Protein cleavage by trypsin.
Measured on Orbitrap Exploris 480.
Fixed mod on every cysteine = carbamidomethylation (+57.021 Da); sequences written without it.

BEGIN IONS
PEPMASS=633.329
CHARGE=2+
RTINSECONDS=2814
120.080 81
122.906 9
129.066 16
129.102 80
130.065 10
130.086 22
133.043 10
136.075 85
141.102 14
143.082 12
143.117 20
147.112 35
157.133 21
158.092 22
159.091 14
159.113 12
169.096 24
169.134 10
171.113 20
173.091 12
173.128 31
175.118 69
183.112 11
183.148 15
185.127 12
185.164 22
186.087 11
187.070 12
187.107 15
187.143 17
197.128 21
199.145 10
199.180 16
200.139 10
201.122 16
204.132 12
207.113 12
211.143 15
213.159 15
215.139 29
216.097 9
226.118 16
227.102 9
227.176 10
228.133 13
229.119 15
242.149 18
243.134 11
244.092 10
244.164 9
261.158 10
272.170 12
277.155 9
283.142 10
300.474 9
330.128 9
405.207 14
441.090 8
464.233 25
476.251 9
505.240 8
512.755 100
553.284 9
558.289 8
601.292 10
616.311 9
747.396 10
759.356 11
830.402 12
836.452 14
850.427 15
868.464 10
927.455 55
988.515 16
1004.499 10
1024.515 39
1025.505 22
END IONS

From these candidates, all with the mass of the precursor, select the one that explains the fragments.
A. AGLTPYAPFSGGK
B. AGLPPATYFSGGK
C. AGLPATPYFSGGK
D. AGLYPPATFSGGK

B

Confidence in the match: almost certain, 99%
Fragment assignments: 512.755 is y10²⁺ | 136.075 is Y immonium | 120.080 is F immonium | 129.102 is y1-H2O | 927.455 is y9 | 1024.515 is y10 | 147.112 is y1 | 464.233 is y9²⁺ | 130.086 is y1-NH3 | 242.149 is b3 | 129.066 is b2 | 187.107 is y2-NH3 | 204.132 is y2 | 830.402 is y8 | 759.356 is y7 | 261.158 is y3